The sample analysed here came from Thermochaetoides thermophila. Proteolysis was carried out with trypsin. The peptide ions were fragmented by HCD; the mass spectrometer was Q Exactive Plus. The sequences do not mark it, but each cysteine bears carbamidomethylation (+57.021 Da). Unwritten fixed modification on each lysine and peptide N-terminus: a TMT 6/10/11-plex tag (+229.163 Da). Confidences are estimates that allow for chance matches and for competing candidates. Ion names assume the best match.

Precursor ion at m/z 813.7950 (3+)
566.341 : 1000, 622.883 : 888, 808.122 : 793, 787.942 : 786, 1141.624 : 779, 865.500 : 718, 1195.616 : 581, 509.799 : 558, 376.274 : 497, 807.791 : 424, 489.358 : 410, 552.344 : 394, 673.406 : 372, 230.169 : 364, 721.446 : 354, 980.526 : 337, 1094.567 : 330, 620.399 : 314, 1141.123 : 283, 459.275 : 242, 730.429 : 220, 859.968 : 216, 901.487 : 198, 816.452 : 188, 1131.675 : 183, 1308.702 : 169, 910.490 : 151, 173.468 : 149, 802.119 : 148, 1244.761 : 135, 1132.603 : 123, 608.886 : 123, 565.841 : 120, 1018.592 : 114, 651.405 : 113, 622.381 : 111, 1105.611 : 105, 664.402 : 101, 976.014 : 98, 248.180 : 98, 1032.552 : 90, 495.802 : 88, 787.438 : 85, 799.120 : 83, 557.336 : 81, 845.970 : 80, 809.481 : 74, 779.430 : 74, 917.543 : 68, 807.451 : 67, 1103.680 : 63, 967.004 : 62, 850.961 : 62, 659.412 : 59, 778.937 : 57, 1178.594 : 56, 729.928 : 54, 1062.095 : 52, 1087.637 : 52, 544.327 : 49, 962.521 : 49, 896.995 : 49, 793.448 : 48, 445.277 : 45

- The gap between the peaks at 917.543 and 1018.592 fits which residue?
  Difference 101.049, in line with threonine (T) (residue mass 101.048).

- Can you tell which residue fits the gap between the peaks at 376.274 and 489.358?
  Gap: 113.084 | Match: leucine or isoleucine (L/I) | Residue mass: 113.084

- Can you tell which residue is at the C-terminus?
  Lysine, written K.

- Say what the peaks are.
  566.341 [b7^2], 622.883 [b8^2], 808.122 [prec-17^3], 787.942 [b11^2], 865.500 [y6], 1195.616 [y9], 509.799 [b6^2], 376.274 [y1], 807.791 [prec-18^3], 489.358 [y2], 673.406 [b9^2], 230.169 [cleaved tag], 721.446 [y4], 980.526 [y7], 1094.567 [y8], 620.399 [y3], 459.275 [b5^2], 730.429 [b10^2], 859.968 [b13^2], 901.487 [b14-18^2], 816.452 [b12^2], 1131.675 [b7], 1308.702 [y10], 910.490 [b14^2], 1244.761 [b8], 1018.592 [b6], 664.402 [b9-18^2], 976.014 [b15^2], 1032.552 [b16^2], 557.336 [b7-18^2], 779.430 [b11-17^2], 917.543 [b5], 807.451 [b12-18^2], 1103.680 [a7], 967.004 [b15-18^2], 850.961 [b13-18^2], 778.937 [b11-18^2], 1178.594 [y9-17], 1062.095 [y16^2], 544.327 [KGE internal], 962.521 [y7-18]

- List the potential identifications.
  SGKGETIITNDGSTMLK (confident)